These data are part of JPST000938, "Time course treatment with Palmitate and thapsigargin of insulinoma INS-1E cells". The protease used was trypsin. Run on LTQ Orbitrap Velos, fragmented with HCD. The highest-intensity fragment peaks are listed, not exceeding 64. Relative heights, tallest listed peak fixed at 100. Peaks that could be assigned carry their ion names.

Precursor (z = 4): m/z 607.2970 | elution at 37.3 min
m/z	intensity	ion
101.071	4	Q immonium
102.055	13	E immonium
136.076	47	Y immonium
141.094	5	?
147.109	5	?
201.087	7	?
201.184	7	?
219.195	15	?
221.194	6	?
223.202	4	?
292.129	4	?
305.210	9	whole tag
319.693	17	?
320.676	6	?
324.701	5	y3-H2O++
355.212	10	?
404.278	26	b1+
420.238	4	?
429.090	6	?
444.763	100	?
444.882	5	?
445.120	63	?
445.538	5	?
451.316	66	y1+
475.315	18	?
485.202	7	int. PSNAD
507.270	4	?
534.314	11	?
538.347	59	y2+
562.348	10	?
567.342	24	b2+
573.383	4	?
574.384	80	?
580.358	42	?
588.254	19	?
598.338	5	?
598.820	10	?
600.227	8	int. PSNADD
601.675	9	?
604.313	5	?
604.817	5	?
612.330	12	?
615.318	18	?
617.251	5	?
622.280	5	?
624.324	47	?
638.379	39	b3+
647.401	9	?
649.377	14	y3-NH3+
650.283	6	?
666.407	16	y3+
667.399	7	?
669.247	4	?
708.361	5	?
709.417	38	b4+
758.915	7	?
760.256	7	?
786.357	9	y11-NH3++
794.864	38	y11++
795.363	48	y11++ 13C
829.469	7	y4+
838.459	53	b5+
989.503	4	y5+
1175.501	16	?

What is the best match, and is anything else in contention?
[+304.2054]-VYAAEPSNADDC[+57.0215]YQSK[+304.2054] (confidence 0.99)